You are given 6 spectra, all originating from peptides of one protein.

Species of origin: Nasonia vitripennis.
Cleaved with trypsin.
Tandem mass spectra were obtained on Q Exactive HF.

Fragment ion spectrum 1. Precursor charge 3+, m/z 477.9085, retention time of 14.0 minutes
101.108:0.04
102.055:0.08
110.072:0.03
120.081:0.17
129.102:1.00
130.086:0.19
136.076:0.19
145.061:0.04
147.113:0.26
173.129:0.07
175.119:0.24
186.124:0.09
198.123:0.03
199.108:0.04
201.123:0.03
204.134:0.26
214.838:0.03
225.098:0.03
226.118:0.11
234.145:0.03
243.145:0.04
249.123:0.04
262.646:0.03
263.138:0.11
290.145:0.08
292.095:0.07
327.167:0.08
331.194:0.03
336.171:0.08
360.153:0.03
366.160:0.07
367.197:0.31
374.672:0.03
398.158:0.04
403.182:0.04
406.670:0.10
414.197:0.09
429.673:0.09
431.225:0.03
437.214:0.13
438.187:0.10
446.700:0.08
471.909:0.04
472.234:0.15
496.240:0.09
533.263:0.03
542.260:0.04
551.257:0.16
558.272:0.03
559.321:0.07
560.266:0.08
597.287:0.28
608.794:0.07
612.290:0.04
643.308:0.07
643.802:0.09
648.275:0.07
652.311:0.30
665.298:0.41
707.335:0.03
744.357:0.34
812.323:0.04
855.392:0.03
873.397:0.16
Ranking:
1) KSTNKEFTEYGK (0.99)
Explained peaks:
101.108 → a1
102.055 → immonium E
120.081 → immonium F
129.102 → y1-H2O
130.086 → y1-NH3
136.076 → immonium Y
147.113 → y1
186.124 → y2-H2O
198.123 → b2-H2O
199.108 → b2-NH3
204.134 → y2
243.145 → int. NK
249.123 → int. FT
290.145 → y5-H2O 2+
336.171 → b6-NH3 2+
367.197 → y3
414.197 → b4-NH3
431.225 → b4
471.909 → precursor-H2O 3+
472.234 → precursor-NH3 3+
496.240 → y4
533.263 → b9 2+
558.272 → y9 2+
559.321 → b5
597.287 → y5
608.794 → y10 2+
643.308 → b11 2+
643.802 → y11-NH3 2+
652.311 → y11 2+
744.357 → y6
855.392 → y7-H2O
873.397 → y7
Looks chimeric with: SGM[Oxidation]NNFDR, charge 2, m/z 478.70; its peaks: b2 145.061, y1 175.119, b3 292.095, y3 437.214, y4 551.257, y5 665.298

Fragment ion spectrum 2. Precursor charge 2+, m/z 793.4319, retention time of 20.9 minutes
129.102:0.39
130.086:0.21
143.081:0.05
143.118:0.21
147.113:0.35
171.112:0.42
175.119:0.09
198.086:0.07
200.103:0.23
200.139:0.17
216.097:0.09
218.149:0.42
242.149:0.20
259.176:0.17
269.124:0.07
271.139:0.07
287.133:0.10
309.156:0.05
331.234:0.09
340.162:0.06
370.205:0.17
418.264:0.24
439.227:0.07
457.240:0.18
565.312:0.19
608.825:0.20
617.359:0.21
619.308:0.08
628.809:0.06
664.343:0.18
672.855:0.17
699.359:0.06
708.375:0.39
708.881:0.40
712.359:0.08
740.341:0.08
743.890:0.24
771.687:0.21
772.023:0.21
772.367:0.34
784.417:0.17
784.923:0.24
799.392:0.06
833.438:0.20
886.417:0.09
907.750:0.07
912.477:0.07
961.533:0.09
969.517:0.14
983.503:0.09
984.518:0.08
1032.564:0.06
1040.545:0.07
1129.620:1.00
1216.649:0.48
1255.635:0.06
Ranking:
1) VAAQSPAKTDAQSLAK (0.99)
Explained peaks:
129.102 → y1-H2O
130.086 → y1-NH3
143.081 → int. AA
143.118 → a2
147.113 → y1
171.112 → b2
198.086 → int. QS-H2O
200.103 → int. AQ
200.139 → y2-H2O
216.097 → int. QS
218.149 → y2
242.149 → b3
269.124 → int. AQS-H2O
271.139 → int. AAQ
287.133 → int. AQS
331.234 → y3
370.205 → b4
418.264 → y4
439.227 → b5-H2O
457.240 → b5
565.312 → y11 2+
608.825 → y12 2+
617.359 → y6
619.308 → b13-H2O 2+
664.343 → y13-NH3 2+
672.855 → y13 2+
699.359 → y14-H2O 2+
708.375 → y14 2+
708.881 → y14 2+ 13C
743.890 → y15 2+
784.417 → precursor-H2O 2+
784.923 → precursor-NH3 2+
833.438 → y8
961.533 → y9
1032.564 → y10
1040.545 → b11
1129.620 → y11
1216.649 → y12
1255.635 → b13

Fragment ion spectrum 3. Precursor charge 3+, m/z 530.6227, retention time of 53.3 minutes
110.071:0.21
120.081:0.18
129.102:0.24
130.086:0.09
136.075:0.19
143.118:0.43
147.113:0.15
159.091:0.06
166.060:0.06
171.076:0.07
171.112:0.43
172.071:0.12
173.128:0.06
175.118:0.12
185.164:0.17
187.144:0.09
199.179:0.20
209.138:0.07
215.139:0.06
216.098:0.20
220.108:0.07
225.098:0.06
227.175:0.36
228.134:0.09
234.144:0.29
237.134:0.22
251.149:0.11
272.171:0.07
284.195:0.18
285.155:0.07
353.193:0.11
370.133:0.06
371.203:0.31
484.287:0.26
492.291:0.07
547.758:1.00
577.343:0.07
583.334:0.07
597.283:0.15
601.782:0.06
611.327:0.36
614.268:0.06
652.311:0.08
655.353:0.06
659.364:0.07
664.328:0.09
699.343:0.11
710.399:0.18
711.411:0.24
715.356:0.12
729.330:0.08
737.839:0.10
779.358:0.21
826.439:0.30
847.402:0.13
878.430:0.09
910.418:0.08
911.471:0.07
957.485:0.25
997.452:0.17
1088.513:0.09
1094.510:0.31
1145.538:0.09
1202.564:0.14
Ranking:
1) AVILVPSDEEFKSR (0.99)
Explained peaks:
120.081 → immonium F
143.118 → a2
171.112 → b2
175.118 → y1
284.195 → b3
547.758 → y9 2+
597.283 → y10 2+
910.418 → y7
997.452 → y8
1094.510 → y9
Looks chimeric with: IGNTGGMMDNILHSK, charge 3, m/z 529.93; its peaks: y1 147.113, y2 234.144, b3 285.155, y3 371.203, y4 484.287, y6 711.411, y7 826.439, y9 1088.513, y10 1145.538, y11 1202.564

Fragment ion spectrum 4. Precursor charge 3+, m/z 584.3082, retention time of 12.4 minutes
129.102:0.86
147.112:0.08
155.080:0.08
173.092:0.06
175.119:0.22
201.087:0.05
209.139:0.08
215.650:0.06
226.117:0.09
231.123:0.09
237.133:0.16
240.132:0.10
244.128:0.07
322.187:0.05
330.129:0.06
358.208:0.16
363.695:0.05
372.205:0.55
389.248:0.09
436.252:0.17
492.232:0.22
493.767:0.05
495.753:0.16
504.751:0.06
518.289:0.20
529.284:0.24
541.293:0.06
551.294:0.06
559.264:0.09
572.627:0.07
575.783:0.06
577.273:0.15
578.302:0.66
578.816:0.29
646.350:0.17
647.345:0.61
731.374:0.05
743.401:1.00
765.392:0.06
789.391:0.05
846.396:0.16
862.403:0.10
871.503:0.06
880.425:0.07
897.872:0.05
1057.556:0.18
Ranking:
1) EAEKHVADKPQEITR (0.99)
Explained peaks:
173.092 → a2
175.119 → y1
201.087 → b2
209.139 → int. HV-CO
226.117 → int. PQ
237.133 → int. HV
244.128 → int. DK
330.129 → b3
363.695 → y6-NH3 2+
372.205 → y6 2+
389.248 → y3
436.252 → y7 2+
493.767 → y8 2+
495.753 → b9-H2O 2+
504.751 → b9 2+
518.289 → y4
529.284 → y9 2+
541.293 → y14 3+
577.273 → b5-H2O
578.302 → precursor-H2O 3+
578.816 → y10 2+
646.350 → y5
647.345 → y11 2+
743.401 → y6
765.392 → b7
862.403 → b8-H2O
871.503 → y7
880.425 → b8
1057.556 → y9

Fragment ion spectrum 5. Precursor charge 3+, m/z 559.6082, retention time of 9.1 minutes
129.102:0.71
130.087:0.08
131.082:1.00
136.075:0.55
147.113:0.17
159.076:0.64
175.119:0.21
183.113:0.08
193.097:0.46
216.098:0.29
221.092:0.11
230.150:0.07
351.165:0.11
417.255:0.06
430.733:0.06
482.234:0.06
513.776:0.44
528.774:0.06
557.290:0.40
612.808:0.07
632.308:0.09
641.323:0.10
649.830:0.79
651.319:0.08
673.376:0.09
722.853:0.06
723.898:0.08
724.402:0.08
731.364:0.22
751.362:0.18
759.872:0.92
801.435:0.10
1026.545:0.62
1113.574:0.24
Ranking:
1) SAGYGQSPQQQQNKR (0.99)
Explained peaks:
131.082 → a2
136.075 → immonium Y
159.076 → b2
175.119 → y1
193.097 → int. GY-CO
216.098 → b3
221.092 → int. GY
417.255 → y3
482.234 → int. PQQQ
513.776 → y8 2+
557.290 → y9 2+
612.808 → y10-NH3 2+
641.323 → y11-NH3 2+
649.830 → y11 2+
673.376 → y5
722.853 → y12-NH3 2+
731.364 → y12 2+
751.362 → y13-NH3 2+
759.872 → y13 2+
801.435 → y6
1026.545 → y8
1113.574 → y9

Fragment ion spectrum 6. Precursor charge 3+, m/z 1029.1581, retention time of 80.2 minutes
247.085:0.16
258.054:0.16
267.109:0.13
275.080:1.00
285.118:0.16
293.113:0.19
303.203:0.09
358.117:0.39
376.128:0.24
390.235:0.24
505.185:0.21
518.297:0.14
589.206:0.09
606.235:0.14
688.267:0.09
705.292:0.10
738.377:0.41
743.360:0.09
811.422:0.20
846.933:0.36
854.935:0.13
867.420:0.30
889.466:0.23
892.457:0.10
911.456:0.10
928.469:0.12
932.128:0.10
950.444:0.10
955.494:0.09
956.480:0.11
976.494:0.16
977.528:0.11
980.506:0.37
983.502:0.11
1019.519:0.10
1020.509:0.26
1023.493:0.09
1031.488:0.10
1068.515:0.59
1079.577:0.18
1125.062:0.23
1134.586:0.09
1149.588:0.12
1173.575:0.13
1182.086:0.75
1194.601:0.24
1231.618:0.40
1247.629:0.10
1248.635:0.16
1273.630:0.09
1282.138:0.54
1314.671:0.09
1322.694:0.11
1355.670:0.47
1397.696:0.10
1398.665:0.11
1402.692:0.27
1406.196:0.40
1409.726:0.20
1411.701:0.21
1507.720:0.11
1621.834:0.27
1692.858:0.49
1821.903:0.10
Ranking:
1) NC[Carbamidomethyl]TFTVNLGQEEPWSKDVLEGYQSVGK (0.99)
Explained peaks:
247.085 → a2
258.054 → b2-NH3
275.080 → b2
303.203 → y3
358.117 → b3-H2O
376.128 → b3
390.235 → y4
505.185 → b4-H2O
518.297 → y5
606.235 → b5-H2O
738.377 → y7
846.933 → y15 2+
867.420 → y8
911.456 → y16 2+
950.444 → b8
980.506 → y9
1031.488 → y18-NH3 2+
1068.515 → y19 2+
1079.577 → y10
1125.062 → y20 2+
1173.575 → y21-NH3 2+
1182.086 → y21 2+
1194.601 → y11
1231.618 → y22 2+
1273.630 → y23-NH3 2+
1282.138 → y23 2+
1322.694 → y12
1355.670 → y24 2+
1406.196 → y25 2+
1409.726 → y13
1692.858 → y15
1821.903 → y16

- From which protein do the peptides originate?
  Uncharacterized protein (A0A7M7LJU2).

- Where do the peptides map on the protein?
  EAEKHVADKPQEITR (244-258), VAAQSPAKTDAQSLAK (343-358), KSTNKEFTEYGK (596-607), NCTFTVNLGQEEPWSKDVLEGYQSVGK (662-688), AVILVPSDEEFKSR (815-828), SAGYGQSPQQQQNKR (888-902).

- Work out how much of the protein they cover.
  99 of 1183 residues (8%).